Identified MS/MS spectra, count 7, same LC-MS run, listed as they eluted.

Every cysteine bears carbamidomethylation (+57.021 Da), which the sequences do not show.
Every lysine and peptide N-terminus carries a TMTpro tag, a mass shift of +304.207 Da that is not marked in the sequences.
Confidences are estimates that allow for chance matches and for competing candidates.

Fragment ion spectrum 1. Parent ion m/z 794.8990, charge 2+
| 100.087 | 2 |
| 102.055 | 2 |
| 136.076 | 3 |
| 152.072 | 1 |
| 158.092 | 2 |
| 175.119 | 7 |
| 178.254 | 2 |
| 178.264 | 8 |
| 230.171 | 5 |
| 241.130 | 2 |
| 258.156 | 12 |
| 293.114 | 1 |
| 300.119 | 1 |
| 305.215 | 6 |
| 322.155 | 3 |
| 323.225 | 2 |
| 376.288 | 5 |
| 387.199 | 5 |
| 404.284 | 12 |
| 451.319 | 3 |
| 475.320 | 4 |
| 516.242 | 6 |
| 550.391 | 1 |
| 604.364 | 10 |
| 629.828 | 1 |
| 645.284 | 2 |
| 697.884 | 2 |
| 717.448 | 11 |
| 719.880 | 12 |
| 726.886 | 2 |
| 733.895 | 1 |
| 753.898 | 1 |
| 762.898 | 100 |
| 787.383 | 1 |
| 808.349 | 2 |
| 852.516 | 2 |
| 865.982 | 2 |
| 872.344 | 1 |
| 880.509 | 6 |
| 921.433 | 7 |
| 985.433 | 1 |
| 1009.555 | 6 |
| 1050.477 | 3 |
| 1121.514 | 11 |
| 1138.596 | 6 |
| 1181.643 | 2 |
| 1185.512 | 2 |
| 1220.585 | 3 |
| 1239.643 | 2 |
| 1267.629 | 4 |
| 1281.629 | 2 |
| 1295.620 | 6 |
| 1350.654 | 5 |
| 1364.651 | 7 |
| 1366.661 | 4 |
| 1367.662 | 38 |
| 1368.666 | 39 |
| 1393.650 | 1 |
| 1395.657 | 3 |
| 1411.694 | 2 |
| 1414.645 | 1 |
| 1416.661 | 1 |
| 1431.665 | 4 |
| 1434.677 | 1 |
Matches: {"VAELYEEEM[Oxidation]R": 0.99}
Error: +3.7 ppm
Share of listed intensity explained: 59%
Observed mass: 1587.783 Da
Annotation: precursor-CH4SO++ = 762.898; y(2)-CH4SO+ = 258.156; b(1)+ = 404.284; y(9)-CH4SO+ = 1121.514; b(4)+ = 717.448; b(3)+ = 604.364; y(1)+ = 175.119; y(7)-CH4SO+ = 921.433; b(5)+ = 880.509; b(7)+ = 1138.596; b(6)+ = 1009.555; tag ion = 305.215; y(4)-CH4SO+ = 516.242; a(1)+ = 376.288; y(3)-CH4SO+ = 387.199; b(8)+ = 1267.629; b(2)+ = 475.320; y(8)-CH4SO+ = 1050.477; y(2)+ = 322.155; Imm-Y = 136.076; y(5)-CH4SO+ = 645.284; y(6)-CH4SO+ = 808.349; a(5)+ = 852.516; y(9)+ = 1185.512; a(8)+ = 1239.643; y(1)-NH3+ = 158.092; Imm-E = 102.055; y(7)+ = 985.433; y(6)+ = 872.344

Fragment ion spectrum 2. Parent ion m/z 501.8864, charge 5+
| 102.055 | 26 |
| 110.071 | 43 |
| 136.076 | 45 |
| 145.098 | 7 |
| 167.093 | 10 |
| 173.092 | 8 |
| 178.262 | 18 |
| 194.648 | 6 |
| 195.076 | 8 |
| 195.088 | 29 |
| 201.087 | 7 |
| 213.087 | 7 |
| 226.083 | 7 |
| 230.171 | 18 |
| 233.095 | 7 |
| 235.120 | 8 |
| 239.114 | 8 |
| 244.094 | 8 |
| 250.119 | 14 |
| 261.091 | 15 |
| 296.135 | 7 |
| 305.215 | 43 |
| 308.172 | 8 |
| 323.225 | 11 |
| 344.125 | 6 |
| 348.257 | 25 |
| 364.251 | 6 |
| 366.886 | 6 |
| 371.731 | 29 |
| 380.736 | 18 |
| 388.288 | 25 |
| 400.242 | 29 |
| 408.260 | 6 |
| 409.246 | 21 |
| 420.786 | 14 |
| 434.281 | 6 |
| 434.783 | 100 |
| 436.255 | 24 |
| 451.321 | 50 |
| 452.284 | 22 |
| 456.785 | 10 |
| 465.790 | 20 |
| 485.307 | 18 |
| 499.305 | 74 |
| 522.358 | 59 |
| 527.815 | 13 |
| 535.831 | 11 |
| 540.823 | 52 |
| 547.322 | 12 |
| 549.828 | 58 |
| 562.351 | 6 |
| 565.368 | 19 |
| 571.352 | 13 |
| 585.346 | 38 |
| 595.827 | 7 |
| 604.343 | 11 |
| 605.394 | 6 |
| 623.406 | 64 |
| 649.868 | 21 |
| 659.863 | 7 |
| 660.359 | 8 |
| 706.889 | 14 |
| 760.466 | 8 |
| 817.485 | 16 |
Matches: {"MKETAENYLGHTAK": 0.99}
Error: +3.1 ppm
Share of listed intensity explained: 78%
Observed mass: 2504.396 Da
Annotation: b(2)++ = 434.783; b(3)++ = 499.305; y(3)+ = 623.406; y(2)+ = 522.358; b(4)++ = 549.828; b(4)-H2O++ = 540.823; y(1)+ = 451.321; Imm-Y = 136.076; tag ion = 305.215; Imm-H = 110.071; b(5)++ = 585.346; y(4)-H2O++ = 371.731; int(GH) = 195.088; y(5)-H2O++ = 400.242; Imm-E = 102.055; b(1)+ = 436.255; b(6)++ = 649.868; y(5)++ = 409.246; y(6)++ = 465.790; y(4)++ = 380.736; y(5)+ = 817.485; b(7)++ = 706.889; y(7)++ = 547.322; y(8)++ = 604.343; y(6)-H2O++ = 456.785; int(GH-CO) = 167.093; y(9)-H2O++ isotope = 660.359; int(LGH) = 308.172; y(4)+ = 760.466; int(HT) = 239.114; int(EN) = 244.094; int(TA) = 173.092; y(8)-NH3++ = 595.827; int(EN-H2O) = 226.083; int(AE) = 201.087; int(GHT) = 296.135; int(TA-CO) = 145.098; y(9)-H2O++ = 659.863; y(3)-H2O+ = 605.394; a(1)+ = 408.260; int(KE) = 562.351

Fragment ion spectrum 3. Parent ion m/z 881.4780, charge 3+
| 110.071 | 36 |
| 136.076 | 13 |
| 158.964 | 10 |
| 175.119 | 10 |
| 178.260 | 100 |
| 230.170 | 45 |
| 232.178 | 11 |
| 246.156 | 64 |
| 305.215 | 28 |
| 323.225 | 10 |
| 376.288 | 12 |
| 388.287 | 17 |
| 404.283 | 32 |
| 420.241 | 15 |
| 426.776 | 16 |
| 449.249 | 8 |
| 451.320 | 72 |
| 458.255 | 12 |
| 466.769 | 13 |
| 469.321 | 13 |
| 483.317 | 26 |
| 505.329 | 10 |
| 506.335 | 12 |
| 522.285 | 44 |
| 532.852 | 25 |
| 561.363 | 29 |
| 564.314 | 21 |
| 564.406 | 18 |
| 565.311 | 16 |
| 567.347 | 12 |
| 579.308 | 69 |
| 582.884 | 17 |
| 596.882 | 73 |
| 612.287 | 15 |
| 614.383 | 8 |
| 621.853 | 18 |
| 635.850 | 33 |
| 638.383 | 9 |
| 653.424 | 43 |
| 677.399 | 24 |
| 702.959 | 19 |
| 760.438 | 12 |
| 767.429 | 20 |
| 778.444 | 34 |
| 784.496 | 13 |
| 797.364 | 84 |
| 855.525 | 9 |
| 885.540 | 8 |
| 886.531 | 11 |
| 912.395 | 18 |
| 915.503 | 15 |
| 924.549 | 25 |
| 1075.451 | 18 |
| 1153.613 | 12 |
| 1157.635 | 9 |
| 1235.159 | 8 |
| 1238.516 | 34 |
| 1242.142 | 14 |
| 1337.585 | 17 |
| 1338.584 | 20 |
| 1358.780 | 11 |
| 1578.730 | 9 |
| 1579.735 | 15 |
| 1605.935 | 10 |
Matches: {"DKLVGAIVYYDGQHNDAR": 0.99}
Error: +0.5 ppm
Share of listed intensity explained: 43%
Observed mass: 2641.412 Da
Annotation: y(7)+ = 797.364; b(6)++ = 596.882; y(2)+ = 246.156; b(7)++ = 653.424; Imm-H = 110.071; y(10)+ = 1238.516; b(5)++ = 561.363; tag ion = 305.215; b(3)++ = 483.317; b(4)++ = 532.852; y(11)+ isotope = 1338.584; b(8)++ = 702.959; y(9)+ = 1075.451; y(8)+ = 912.395; y(11)+ = 1337.585; b(2)++ = 426.776; y(14)+ isotope = 1579.735; b(1)+ = 420.241; y(5)+ = 612.287; Imm-Y = 136.076; b(9)++ = 784.496; y(1)+ = 175.119; y(14)+ = 1578.730

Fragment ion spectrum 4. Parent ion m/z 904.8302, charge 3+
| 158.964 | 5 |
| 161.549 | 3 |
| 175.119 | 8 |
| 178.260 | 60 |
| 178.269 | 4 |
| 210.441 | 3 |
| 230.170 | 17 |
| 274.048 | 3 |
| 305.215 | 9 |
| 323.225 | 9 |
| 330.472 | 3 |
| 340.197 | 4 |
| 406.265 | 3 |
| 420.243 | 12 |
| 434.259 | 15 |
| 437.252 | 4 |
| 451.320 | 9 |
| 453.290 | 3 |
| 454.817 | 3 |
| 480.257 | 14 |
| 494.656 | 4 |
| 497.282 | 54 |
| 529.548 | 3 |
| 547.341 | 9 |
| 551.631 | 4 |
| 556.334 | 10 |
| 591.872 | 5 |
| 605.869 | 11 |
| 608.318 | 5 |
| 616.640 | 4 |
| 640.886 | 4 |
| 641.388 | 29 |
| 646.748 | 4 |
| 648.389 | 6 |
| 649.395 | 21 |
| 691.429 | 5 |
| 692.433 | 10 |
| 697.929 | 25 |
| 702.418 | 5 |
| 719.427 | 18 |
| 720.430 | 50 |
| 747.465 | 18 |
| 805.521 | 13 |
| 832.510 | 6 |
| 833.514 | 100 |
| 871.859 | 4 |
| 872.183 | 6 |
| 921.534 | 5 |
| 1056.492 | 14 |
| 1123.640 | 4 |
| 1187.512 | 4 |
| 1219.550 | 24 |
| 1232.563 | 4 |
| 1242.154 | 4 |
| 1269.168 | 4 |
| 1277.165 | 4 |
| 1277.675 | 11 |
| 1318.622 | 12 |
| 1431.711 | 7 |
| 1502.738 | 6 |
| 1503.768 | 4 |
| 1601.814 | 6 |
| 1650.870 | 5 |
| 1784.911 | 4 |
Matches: {"DATSKVALVYGQMNEPPGAR": 0.99}
Error: +4.6 ppm
Share of listed intensity explained: 36%
Observed mass: 2711.469 Da
Annotation: y(5)+ = 497.282; b(7)++ = 641.388; b(8)++ = 697.929; y(11)+ = 1219.550; b(9)++ = 747.465; y(10)+ = 1056.492; y(5)-NH3+ = 480.257; y(12)+ = 1318.622; b(1)+ = 420.243; b(6)++ = 605.869; b(5)++ = 556.334; tag ion = 305.215; y(1)+ = 175.119; y(13)+ = 1431.711; y(15)+ = 1601.814; y(14)+ = 1502.738; b(12)++ = 921.534; y(6)-H2O+ = 608.318

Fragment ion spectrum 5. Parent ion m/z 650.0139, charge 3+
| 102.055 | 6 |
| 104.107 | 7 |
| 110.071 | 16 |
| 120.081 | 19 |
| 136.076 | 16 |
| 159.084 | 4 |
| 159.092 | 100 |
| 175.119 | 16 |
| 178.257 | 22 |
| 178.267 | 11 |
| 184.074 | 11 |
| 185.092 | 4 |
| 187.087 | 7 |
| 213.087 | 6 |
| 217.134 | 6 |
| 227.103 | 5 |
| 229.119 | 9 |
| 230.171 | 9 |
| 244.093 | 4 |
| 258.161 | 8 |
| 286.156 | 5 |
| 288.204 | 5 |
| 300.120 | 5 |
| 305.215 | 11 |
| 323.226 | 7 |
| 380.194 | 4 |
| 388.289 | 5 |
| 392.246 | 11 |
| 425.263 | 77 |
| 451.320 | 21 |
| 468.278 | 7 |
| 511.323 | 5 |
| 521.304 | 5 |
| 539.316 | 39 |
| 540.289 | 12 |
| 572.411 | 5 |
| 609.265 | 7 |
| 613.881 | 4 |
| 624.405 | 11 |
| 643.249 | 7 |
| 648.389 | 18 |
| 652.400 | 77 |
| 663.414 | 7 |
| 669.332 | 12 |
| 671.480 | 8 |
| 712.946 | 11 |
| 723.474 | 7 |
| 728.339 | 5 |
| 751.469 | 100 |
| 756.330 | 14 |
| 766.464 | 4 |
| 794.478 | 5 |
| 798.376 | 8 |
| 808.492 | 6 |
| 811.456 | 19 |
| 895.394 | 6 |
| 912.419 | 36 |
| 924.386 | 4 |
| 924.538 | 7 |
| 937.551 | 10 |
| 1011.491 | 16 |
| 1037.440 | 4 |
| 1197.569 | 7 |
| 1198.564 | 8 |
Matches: {"SFLVWVNEEDHLR": 0.99}
Error: +1.2 ppm
Share of listed intensity explained: 68%
Observed mass: 1947.020 Da
Annotation: Imm-W = 159.092; b(4)+ = 751.469; b(3)+ = 652.400; y(3)+ = 425.263; b(2)+ = 539.316; y(7)+ = 912.419; Imm-F = 120.081; y(8)+ = 1011.491; y(1)+ = 175.119; Imm-H = 110.071; y(5)+ = 669.332; y(4)+ = 540.289; b(1)+ = 392.246; a(3)+ = 624.405; tag ion = 305.215; b(5)+ = 937.551; y(9)+ isotope = 1198.564; int(VW-CO) = 258.161; y(6)+ = 798.376; y(9)+ = 1197.569; a(4)+ = 723.474; y(7)-NH3+ = 895.394; Imm-E = 102.055; int(VW) = 286.156; a(2)+ = 511.323; b(2)-H2O+ = 521.304; y(2)+ = 288.204; int(NE) = 244.093

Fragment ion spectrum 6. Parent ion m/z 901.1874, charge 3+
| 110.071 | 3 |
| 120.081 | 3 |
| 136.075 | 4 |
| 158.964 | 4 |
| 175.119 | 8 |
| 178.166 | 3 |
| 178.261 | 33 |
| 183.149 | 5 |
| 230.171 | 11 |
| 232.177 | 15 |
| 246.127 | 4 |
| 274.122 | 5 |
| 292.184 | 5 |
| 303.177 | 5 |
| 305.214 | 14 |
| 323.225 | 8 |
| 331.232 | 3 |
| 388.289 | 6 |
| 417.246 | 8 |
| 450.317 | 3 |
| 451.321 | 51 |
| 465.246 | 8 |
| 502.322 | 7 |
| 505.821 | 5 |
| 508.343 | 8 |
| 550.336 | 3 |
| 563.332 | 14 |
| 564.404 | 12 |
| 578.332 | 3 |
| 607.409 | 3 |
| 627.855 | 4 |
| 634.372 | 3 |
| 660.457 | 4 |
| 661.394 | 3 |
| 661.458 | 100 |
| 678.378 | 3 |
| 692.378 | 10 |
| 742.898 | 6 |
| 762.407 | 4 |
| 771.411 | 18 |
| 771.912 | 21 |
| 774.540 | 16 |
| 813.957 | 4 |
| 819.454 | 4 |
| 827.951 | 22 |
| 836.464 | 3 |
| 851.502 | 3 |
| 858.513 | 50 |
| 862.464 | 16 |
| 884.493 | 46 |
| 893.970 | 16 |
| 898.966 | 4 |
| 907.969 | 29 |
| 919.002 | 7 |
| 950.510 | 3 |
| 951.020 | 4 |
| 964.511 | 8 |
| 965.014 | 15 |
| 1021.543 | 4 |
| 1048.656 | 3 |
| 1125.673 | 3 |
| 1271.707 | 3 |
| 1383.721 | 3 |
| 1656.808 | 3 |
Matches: {"CIKDEETGLCLLPLK": 0.99}
Error: +1.0 ppm
Share of listed intensity explained: 54%
Observed mass: 2700.540 Da
Annotation: y(3)+ = 661.458; y(1)+ = 451.321; b(10)++ = 907.969; b(9)++ = 827.951; b(8)++ isotope = 771.912; b(8)++ = 771.411; y(4)+ = 774.540; b(11)++ isotope = 965.014; b(4)++ = 563.332; tag ion = 305.214; y(2)+ = 564.404; b(6)++ = 692.378; b(11)++ = 964.511; b(1)+ = 465.246; b(7)++ = 742.898; int(LC) = 274.122; b(3)++ = 505.821; b(10)-H2O++ = 898.966; b(8)-H2O++ = 762.407; b(5)++ = 627.855; int(LC-CO) = 246.127; b(2)+ = 578.332; a(2)+ = 550.336; y(3)++ = 331.232; b(4)+ = 1125.673

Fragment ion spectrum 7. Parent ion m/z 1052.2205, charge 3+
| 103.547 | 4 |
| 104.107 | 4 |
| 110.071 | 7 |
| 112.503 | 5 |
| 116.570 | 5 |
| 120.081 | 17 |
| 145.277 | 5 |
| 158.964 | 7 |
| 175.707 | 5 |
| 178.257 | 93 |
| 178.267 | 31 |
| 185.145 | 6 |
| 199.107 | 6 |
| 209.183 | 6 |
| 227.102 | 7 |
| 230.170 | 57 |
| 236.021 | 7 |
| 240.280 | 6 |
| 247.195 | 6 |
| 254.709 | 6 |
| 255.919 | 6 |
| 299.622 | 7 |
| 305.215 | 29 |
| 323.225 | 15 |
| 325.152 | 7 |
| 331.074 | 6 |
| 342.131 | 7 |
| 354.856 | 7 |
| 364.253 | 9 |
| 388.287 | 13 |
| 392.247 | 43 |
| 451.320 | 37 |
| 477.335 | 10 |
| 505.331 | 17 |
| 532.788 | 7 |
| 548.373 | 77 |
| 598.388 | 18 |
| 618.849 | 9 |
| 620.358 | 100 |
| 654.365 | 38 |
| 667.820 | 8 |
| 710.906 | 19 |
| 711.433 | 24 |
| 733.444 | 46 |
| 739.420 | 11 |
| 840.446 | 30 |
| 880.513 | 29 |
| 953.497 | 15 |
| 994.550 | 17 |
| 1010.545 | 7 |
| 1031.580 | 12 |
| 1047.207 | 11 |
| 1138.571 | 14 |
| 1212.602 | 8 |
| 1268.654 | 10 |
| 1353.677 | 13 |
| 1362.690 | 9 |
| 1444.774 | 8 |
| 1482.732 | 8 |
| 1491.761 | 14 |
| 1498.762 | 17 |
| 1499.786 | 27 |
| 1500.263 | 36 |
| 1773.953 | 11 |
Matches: {"SLDLFNCEVTNLNAYRENVFK": 0.90}
Error: -0.6 ppm
Share of listed intensity explained: 33%
Observed mass: 3153.640 Da
Annotation: b(3)+ = 620.358; b(4)+ = 733.444; b(1)+ = 392.247; y(1)+ = 451.320; tag ion = 305.215; b(5)+ = 880.513; y(2)+ = 598.388; b(2)+ = 505.331; Imm-F = 120.081; b(6)+ = 994.550; a(2)+ = 477.335; a(1)+ = 364.253; y(9)+ = 1444.774

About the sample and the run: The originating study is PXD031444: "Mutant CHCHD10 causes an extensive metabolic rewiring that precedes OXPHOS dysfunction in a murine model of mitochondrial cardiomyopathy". Sample species: Mus musculus. Conditions of this sample: material: heart. Protease: trypsin. Data were collected with HCD fragmentation on Orbitrap Fusion Lumos.